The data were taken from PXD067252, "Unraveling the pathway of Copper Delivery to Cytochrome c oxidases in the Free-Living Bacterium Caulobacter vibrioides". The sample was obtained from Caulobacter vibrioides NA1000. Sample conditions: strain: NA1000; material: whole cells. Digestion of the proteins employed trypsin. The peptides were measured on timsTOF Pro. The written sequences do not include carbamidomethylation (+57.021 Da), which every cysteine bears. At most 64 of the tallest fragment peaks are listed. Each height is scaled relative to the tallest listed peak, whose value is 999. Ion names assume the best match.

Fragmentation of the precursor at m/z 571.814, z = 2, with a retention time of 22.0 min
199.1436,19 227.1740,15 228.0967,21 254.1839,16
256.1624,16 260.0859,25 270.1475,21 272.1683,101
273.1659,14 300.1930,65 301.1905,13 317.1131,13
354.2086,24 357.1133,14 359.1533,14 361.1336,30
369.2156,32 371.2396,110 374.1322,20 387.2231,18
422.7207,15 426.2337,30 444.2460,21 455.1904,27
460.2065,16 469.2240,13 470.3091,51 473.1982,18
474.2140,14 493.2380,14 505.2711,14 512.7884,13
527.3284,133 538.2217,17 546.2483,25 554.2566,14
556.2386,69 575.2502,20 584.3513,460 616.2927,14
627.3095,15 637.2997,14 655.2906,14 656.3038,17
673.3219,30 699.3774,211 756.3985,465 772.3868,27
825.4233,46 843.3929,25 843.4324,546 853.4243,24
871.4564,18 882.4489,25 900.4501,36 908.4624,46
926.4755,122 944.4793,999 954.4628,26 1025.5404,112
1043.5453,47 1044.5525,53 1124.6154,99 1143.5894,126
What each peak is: {"y(2)": 272.1683, "y(3)": 371.2396, "y(4)": 470.3091, "y(5)": 527.3284, "y(6)": 584.3513, "y(7)": 699.3774, "y(8)": 756.3985, "y(9)": 843.4324, "y(10)": 944.4793, "y(11)": 1043.5453, "b(2)": 199.1436, "b(3)": 300.1930, "b(4)": 387.2231, "b(5)": 444.2460, "b(7)": 616.2927, "b(8)": 673.3219, "b(9)": 772.3868, "b(10)": 871.4564, "y(3)-17": 354.2086, "y(9)-18": 825.4233, "y(10)-18": 926.4755, "y(11)-18": 1025.5404, "b(4)-18": 369.2156, "b(5)-18": 426.2337, "int(SGD)": 260.0859, "int(TSGD)": 361.1336, "y(11)+i": 1044.5525}
Likeliest peptide: VVTSGDGGVVPR, confident, 99%
Mods: none
Chemical formula: C48H83N15O17
Share of listed intensity explained: 80%
Backbone bonds with an ion: 10 of 11
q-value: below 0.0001
Source protein: Cell shape-determining protein MreC (mreC, B8H610)
Protein's organism: Caulobacter vibrioides
Observed mass: 1141.613 Da
Order not shown by the fragments: P11-R12